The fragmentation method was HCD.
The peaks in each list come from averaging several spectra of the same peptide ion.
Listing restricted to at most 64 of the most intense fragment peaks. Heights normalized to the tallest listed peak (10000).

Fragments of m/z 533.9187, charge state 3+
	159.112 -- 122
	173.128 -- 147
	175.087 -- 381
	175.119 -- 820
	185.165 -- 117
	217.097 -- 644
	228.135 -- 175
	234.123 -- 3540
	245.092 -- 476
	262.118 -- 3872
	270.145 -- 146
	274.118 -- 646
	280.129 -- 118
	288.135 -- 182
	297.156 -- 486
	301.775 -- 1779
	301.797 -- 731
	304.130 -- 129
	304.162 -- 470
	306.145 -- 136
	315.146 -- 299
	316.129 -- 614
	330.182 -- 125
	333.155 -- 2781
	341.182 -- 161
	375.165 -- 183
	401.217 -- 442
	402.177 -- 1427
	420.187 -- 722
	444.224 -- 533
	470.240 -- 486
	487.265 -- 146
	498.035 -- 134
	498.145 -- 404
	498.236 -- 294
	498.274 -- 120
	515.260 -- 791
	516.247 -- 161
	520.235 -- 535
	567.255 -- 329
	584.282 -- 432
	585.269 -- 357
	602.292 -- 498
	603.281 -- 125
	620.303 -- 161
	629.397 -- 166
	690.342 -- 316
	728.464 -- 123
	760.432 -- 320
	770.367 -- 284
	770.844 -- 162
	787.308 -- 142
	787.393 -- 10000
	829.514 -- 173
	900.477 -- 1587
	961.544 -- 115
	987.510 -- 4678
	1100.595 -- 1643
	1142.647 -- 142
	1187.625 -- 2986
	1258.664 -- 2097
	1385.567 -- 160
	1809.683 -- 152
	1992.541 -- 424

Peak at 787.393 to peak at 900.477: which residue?
Peak-to-peak difference 113.084; matches leucine or isoleucine (L/I), residue mass 113.084.

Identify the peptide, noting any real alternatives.
NFASLS[Phospho]LPGLSEER
Conf.: 0.85
Not ruled out: NFAS[Phospho]LSLPGLSEER (0.10)
Same sequence; the site is what is uncertain.

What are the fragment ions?
ion	m/z
y1	175.119
y2	304.162
y4	520.235
y6	690.342
y7	787.393
y8	900.477
b2	262.118
b3	333.155
b4	420.187
y7-NH3	770.367
b2-NH3	245.092
b3-H2O	315.146
b3-NH3	316.129
b4-H2O	402.177
b5-H2O	515.260
b5-NH3	516.247
b6-H3PO4	602.292
a2	234.123
int. FAS-H2O	288.135
int. FAS	306.145

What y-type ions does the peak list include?
y1, y2, y4, y6, y7 and y8.

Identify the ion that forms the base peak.
m/z 787.393 corresponds to y7, i.e. the last 7 residues (PGLSEER), charge 1+.